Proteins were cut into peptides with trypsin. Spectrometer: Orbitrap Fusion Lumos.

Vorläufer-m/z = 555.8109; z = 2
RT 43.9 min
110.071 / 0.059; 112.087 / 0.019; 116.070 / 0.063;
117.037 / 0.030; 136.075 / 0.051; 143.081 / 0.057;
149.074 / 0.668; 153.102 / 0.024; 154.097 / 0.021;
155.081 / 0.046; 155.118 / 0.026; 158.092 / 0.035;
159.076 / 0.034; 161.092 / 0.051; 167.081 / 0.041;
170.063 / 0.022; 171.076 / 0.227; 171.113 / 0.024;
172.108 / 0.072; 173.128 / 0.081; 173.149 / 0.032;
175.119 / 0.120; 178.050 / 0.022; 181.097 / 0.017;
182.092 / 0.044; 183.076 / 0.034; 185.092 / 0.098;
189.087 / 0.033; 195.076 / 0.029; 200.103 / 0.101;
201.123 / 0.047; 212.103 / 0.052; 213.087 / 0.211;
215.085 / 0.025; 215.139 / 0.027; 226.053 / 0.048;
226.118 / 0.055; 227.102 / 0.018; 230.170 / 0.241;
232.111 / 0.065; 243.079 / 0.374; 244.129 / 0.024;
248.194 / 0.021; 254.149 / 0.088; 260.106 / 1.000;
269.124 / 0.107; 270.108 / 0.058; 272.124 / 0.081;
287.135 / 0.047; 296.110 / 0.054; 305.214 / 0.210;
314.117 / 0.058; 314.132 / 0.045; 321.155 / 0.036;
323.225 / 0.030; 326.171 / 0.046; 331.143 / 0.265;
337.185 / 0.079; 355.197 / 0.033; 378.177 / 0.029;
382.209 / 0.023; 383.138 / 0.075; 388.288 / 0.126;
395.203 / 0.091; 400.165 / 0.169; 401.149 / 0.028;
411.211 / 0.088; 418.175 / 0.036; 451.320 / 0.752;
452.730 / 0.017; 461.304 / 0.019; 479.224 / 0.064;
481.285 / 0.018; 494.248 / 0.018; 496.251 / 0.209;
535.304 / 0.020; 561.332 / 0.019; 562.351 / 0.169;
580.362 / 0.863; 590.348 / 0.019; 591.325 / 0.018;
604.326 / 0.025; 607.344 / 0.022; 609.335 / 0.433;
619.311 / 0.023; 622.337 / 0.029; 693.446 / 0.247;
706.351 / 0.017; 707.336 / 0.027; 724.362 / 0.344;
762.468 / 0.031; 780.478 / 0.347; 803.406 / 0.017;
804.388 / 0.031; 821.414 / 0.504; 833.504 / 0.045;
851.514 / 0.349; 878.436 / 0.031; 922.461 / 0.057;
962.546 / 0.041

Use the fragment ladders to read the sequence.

Since the precursor at m/z 555.8109 has charge 2+, its neutral mass is 1109.607 Da.

Beginning at water plus a proton (19.018), read the y ions from the C-terminus:
y1 451.320: +432.302 = K(+304.21)
y2 580.362: +129.042 = E
y3 693.446: +113.084 = L/I
y4 780.478: +87.032 = S
y5 851.514: +71.036 = A
From the final y ion to the full peptide (MH+): 259.10 = perhaps C(+57.02) + V, or M + Q (order unknown)

Reading from the N-terminal end, the b series starts at a proton (1.007):
b2 260.106: +259.099 = perhaps C(+57.02) + V, or M + Q (order unknown)
b3 331.143: +71.037 = A
b4 418.175: +87.032 = S
Interval from the last b ion to the full peptide (MH+ less H2O): 674.43 = residues not identified by this step

These singly charged ions give only part of the sequence: [259.099 Da]ASLEK(tmtpro). L stands for leucine or isoleucine, which have the same mass.

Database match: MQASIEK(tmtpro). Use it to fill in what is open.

259.099 = MQ (calculated 259.099)
The peptide's calculated mass is 1109.608 Da.

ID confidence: 98%
Marked peaks: 451.320 [y1 +K(tmtpro)] | 580.362 [y2 +E] | 693.446 [y3 +I] | 780.478 [y4 +S] | 851.514 [y5 +A] | 260.106 [b2 +MQ] | 331.143 [b3 +A] | 418.175 [b4 +S] | 562.351 [y2-H2O] | 762.468 [y4-H2O] | 833.504 [y5-H2O] | 962.546 [y6-NH3] | 481.285 [y6-H2O++] | 243.079 [b2-NH3] | 314.117 [b3-NH3] | 400.165 [b4-H2O] | 401.149 [b4-NH3] | 232.111 [a2] | 159.076 [AS internal] | 172.108 [QA-CO internal] | 173.128 [SI-CO internal] | 200.103 [QA internal] | 201.123 [SI internal] | 269.124 [QAS-H2O internal] | 287.135 [QAS internal] | 305.214 [intact tag]